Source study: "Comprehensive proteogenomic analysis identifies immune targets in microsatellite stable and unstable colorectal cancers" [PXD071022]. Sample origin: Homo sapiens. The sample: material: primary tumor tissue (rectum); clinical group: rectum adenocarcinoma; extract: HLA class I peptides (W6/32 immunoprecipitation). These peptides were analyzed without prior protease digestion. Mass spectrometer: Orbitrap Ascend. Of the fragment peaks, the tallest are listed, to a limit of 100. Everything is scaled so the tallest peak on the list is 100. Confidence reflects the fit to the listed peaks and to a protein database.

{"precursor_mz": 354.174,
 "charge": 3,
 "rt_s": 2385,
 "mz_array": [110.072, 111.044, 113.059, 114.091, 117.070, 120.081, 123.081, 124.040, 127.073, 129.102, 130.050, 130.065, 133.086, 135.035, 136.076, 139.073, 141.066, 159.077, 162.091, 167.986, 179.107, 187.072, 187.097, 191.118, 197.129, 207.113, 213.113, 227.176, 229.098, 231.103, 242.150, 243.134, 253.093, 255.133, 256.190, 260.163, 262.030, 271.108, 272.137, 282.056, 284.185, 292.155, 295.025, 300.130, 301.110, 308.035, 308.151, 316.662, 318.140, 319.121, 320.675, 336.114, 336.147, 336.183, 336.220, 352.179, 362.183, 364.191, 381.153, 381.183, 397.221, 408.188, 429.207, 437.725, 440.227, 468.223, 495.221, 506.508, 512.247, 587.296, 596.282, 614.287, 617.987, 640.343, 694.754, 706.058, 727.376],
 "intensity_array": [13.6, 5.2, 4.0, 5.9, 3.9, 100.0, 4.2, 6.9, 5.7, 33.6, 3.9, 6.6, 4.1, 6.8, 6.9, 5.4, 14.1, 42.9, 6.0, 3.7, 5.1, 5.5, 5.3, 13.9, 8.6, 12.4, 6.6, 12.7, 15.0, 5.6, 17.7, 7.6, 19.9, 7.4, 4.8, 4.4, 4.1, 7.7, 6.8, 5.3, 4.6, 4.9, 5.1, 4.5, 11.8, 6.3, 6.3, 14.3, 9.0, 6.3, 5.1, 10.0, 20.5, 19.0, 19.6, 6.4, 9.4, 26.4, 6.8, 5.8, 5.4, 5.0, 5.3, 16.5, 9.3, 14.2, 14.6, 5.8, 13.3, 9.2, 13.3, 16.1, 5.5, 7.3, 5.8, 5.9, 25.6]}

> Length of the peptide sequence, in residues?
9 residues long.

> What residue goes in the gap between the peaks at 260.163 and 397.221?
The two peaks differ by 137.058; this matches histidine (H), residue mass 137.059.

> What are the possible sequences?
DAFSKDHQL, probability 99%

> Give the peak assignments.
  110.072 immonium H
  114.091 y1-H2O
  120.081 immonium F
  159.077 a2
  187.072 b2
  242.150 y2-H2O
  243.134 y2-NH3
  260.163 y2
  292.155 y7³⁺
  320.675 y5²⁺
  364.191 y6²⁺
  381.153 internal DHQ
  397.221 y3
  429.207 y7-NH3²⁺
  437.725 y7²⁺
  468.223 internal SKDH
  495.221 y4-NH3
  512.247 y4
  640.343 y5
  727.376 y6